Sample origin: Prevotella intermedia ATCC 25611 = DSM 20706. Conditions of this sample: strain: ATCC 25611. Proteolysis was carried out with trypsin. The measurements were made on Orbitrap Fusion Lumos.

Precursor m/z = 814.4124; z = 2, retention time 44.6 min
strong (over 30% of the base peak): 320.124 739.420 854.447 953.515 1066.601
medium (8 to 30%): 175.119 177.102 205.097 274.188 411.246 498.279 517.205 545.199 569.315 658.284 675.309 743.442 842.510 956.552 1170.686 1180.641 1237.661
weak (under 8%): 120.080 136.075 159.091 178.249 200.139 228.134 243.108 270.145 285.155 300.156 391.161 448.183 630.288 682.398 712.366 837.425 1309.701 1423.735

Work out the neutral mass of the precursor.
1626.810 Da, where the mass equals 2 times (m/z − 1.00728).

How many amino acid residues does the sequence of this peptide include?
It contains 16 residues.

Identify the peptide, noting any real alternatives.
1) GFDAGNLVN(deam)GLASHVR [secure]

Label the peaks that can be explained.
854.447	y8
953.515	y9
739.420	y7
1066.601	y10
320.124	b3
1237.661	y12
569.315	y5
545.199	b6-NH3
658.284	b7-NH3
1180.641	y11
177.102	a2
205.097	b2
498.279	y4
675.309	b7
411.246	y3
175.119	y1
274.188	y2
391.161	b4
200.139	internal NL-CO
682.398	y6
243.108	internal AGN
120.080	immonium F
1423.735	y14
228.134	internal NL
448.183	b5
712.366	y14(2+)
837.425	y8-NH3
285.155	internal GNL